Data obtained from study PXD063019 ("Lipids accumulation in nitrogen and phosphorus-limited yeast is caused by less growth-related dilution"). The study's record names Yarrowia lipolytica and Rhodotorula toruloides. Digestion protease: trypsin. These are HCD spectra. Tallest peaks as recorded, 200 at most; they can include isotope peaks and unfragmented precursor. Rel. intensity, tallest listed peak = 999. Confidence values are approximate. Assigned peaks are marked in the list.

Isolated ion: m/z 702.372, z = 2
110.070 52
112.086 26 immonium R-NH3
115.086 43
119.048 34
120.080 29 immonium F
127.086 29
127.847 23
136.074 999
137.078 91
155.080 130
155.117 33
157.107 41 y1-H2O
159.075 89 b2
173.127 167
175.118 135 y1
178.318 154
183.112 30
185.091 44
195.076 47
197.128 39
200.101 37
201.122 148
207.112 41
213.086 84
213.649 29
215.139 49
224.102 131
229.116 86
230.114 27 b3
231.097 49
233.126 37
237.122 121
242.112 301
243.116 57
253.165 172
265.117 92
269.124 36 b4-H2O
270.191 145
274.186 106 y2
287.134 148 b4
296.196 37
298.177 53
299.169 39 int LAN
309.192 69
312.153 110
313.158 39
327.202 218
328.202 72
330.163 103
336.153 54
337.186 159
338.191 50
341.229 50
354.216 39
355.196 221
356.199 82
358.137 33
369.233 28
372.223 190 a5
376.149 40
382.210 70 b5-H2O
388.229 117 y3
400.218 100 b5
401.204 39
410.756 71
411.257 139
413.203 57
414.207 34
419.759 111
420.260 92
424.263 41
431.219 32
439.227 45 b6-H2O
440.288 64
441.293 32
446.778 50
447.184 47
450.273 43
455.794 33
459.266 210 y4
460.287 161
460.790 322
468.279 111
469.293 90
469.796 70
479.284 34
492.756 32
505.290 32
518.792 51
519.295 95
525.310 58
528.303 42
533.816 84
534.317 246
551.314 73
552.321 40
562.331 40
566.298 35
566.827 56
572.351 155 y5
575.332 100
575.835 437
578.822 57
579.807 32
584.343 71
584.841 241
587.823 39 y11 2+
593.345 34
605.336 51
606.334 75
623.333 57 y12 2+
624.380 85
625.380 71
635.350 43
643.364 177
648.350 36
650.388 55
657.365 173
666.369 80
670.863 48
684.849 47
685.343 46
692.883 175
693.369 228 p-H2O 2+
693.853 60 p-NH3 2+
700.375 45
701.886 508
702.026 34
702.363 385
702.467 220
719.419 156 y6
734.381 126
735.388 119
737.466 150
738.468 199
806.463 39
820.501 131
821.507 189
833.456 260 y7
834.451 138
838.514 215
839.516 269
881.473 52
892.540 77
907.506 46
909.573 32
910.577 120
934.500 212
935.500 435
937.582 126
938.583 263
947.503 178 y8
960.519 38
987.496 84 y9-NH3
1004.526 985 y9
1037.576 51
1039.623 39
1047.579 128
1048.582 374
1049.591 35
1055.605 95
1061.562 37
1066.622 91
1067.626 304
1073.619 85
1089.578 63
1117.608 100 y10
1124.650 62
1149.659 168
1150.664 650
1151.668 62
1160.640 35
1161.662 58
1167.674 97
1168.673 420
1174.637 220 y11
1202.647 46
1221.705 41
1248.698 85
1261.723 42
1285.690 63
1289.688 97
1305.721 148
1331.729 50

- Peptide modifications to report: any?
  The answer is no.

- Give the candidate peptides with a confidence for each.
  TGAGLGNNFLANVR 0.99